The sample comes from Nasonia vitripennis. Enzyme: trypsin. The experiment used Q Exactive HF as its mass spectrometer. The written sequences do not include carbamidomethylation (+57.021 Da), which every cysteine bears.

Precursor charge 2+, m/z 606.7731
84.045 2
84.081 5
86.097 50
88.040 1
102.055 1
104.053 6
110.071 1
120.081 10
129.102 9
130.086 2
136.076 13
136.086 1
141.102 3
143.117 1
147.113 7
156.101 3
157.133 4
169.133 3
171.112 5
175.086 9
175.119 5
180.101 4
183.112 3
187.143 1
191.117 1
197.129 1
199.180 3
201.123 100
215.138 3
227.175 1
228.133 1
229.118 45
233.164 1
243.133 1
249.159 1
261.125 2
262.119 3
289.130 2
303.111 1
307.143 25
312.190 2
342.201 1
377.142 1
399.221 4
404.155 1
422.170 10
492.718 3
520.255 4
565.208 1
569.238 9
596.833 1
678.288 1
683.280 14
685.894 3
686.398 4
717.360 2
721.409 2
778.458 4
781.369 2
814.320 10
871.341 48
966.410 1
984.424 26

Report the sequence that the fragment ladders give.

At charge 2+, a precursor m/z of 606.7731 gives a neutral mass of 1211.532 Da.

y ions, from the C-terminus, starting at water plus a proton (19.018):
y1 147.113: +128.095 = K
y2 307.143: +160.030 = C(+57.02)
y3 422.170: +115.027 = D
y4 569.238: +147.068 = F
y5 683.280: +114.042 = N
y6 814.320: +131.040 = M
y7 871.341: +57.021 = G
y8 984.424: +113.083 = L/I
Going from the last y ion to the whole peptide (MH+): 228.11 = a mass that would fit D + L/I, or E + V

b series, read from the N-terminus, beginning at a proton (1.007):
b2 229.118: +228.111 = a mass that would fit D + L/I, or E + V, or M + P
b3 342.201: +113.083 = L/I
b4 399.221: +57.020 = G

Reading, N- to C-terminus: <gap 228.111>LGMNFDCK (unresolved stretches are given as masses). Read L as L or I.

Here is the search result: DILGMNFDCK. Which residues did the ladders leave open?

- DI: calculated 228.111, observed 228.111
The whole peptide comes to 1211.531 Da, against 1211.532 measured.

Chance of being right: 0.99
What each peak is:
imm(K-NH3): 84.081
imm(L/I): 86.097
a1: 88.040
imm(M): 104.053
imm(F): 120.081
y1-H2O: 129.102
y1-NH3: 130.086
int LG-CO: 143.117
y1: 147.113
int LG: 171.112
int IL-CO: 199.180
a2: 201.123
int IL: 227.175
b2: 229.118
int NF: 262.119
y2-H2O: 289.130
int GMN: 303.111
y2: 307.143
b3: 342.201
int NFD: 377.142
b4: 399.221
y3-H2O: 404.155
y3: 422.170
y8++: 492.718
y4: 569.238
y5: 683.280
y6: 814.320
y7: 871.341
y8-H2O: 966.410
y8: 984.424